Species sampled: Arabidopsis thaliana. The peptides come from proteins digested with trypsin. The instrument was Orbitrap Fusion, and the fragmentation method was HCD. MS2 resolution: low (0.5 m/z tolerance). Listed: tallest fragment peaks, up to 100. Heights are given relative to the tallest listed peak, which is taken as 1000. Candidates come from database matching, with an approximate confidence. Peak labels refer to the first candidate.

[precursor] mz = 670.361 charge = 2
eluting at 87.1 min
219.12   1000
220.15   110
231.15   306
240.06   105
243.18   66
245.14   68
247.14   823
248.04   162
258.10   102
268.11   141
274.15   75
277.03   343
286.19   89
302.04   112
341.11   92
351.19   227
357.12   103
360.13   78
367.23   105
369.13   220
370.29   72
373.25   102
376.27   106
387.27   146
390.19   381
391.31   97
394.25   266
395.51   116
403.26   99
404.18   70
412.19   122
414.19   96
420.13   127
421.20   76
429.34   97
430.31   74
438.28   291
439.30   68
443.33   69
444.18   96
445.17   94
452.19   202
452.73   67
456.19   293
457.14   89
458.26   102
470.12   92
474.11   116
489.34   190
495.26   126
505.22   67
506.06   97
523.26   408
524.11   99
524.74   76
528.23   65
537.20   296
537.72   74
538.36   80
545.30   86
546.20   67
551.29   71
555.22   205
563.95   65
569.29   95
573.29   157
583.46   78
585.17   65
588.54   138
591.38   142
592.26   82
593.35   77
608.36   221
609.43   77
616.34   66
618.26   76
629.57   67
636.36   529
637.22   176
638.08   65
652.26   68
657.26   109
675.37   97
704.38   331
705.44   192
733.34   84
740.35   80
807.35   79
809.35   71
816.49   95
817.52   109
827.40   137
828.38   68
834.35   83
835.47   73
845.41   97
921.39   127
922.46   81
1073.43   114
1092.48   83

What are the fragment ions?
m/z 231.15: y_2
m/z 704.38: y_7
m/z 817.52: y_8
m/z 247.14: b_2
m/z 394.25: b_3
m/z 523.26: b_4
m/z 636.36: b_5
m/z 733.34: b_6
m/z 834.35: b_7
m/z 921.39: b_8
m/z 376.27: b_3-H2O
m/z 505.22: b_4-H2O
m/z 618.26: b_5-H2O
m/z 816.49: b_7-H2O
m/z 219.12: a_2
m/z 495.26: a_4
m/z 608.36: a_5
m/z 524.11: b_4+i
m/z 637.22: b_5+i
m/z 705.44: y_7+i
m/z 922.46: b_8+i

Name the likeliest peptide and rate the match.
FVFELPTSTSVL
Match confidence: 0.99

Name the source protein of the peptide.
NADH--cytochrome b5 reductase 1 (CBR1, Q9ZNT1), residues 65 to 76; the same sequence is also encoded elsewhere (other genes: 1).

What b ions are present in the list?
b2, b3, b4, b5, b6, b7 and b8.

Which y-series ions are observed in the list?
y2, y7 and y8.